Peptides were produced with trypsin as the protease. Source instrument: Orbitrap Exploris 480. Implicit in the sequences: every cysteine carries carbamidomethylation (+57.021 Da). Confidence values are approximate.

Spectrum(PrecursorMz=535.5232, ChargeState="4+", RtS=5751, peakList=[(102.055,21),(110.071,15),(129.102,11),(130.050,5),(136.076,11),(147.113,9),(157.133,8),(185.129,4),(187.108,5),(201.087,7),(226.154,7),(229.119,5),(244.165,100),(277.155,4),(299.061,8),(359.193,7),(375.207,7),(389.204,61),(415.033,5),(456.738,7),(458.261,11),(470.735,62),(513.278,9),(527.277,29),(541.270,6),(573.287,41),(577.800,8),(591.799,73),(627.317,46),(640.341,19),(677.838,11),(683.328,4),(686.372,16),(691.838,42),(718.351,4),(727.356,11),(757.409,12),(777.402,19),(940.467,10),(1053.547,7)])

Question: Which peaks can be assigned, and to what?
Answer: [(147.113, "y1 +K"), (244.165, "y2 +P"), (359.193, "y3 +D"), (458.261, "y4 +V"), (573.287, "y5 +D"), (686.372, "y6 +L"), (757.409, "y7 +A"), (541.270, "b5"), (640.341, "b6 +V"), (777.402, "b7 +H"), (389.204, "b7++"), (940.467, "b8 +Y"), (470.735, "b8++"), (1053.547, "b9 +I"), (527.277, "b9++"), (591.799, "b10++ +E"), (627.317, "b11++ +A"), (691.838, "b12++ +E"), (727.356, "b13++ +A"), (129.102, "y1-H2O"), (226.154, "y2-H2O"), (683.328, "b12-NH3++"), (718.351, "b13-H2O++"), (513.278, "a5"), (157.133, "int AL-CO"), (185.129, "int AL"), (201.087, "int EA"), (229.119, "int EV"), (277.155, "int YI"), (102.055, "imm E"), (110.071, "imm H"), (136.076, "imm Y")]

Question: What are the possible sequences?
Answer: RTPGEVHYIEAEALDVDPK
Confidence: 0.99